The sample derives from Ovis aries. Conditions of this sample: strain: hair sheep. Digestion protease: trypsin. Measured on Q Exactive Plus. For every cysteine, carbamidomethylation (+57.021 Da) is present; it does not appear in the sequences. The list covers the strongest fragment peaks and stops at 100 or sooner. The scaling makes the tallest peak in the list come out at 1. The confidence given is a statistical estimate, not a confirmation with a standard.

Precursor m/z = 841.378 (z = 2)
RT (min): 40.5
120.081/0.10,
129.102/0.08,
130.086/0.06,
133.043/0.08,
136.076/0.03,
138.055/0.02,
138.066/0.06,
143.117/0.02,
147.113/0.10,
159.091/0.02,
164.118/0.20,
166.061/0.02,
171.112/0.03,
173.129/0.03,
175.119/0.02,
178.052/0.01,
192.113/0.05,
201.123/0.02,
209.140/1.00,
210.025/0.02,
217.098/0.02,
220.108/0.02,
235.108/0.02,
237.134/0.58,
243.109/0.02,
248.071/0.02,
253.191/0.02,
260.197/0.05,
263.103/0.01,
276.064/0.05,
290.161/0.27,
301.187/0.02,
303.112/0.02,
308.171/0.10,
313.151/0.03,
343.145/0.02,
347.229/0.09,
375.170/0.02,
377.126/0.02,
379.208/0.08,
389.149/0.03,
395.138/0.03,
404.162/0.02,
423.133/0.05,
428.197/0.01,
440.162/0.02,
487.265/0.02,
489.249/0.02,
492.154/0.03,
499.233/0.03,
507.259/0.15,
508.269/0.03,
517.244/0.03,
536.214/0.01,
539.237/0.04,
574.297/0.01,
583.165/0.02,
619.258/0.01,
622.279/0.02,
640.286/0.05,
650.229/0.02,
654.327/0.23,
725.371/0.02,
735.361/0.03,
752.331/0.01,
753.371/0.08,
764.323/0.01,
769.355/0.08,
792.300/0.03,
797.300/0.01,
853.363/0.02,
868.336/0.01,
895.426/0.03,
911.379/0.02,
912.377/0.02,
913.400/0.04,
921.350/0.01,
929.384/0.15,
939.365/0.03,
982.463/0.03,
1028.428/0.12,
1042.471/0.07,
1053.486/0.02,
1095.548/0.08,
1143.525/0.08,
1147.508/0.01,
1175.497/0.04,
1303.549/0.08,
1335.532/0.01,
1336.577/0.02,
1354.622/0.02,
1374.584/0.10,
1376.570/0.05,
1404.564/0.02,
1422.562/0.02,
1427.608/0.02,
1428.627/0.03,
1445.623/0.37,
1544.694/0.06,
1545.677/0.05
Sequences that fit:
  HVAACTLCDFCSLK 0.99
Molecular formula: C70H112N20O22S3 | Calculated mass: 1680.7422 Da | Share of listed intensity explained: 79% | Cleavages seen: 13 of 13 | Neutral mass: 1680.741 Da | Order not shown by the fragments: none
Peak labels:
120.081 Imm-F
129.102 y1-H2O
130.086 y1-NH3
133.043 Imm-C(cam)
143.117 int VA-CO
147.113 y1
171.112 int VA
173.129 int SL-CO
201.123 int SL
209.140 a2
235.108 int DF-CO
237.134 b2
248.071 int CS
260.197 y2
263.103 int DF
276.064 int CD
290.161 b3-H2O
303.112 int AAC
308.171 b3
347.229 y3
375.170 int CTL
377.126 int FCS-H2O
379.208 b4
389.149 int LCD
395.138 int FCS
404.162 int AACT
423.133 int CDF
489.249 y4-H2O
507.259 y4
536.214 int LCDF
539.237 b5
583.165 int CDFC
622.279 b6-H2O
640.286 b6
654.327 y5
735.361 b7-H2O
752.331 y6-NH3
753.371 b7
769.355 y6
911.379 y7-H2O
913.400 b8
929.384 y7
1028.428 b9
1042.471 y8
1143.525 y9
1147.508 a10
1175.497 b10
1303.549 y10
1335.532 b11
1374.584 y11
1422.562 b12
1427.608 y12-H2O
1445.623 y12
1544.694 y13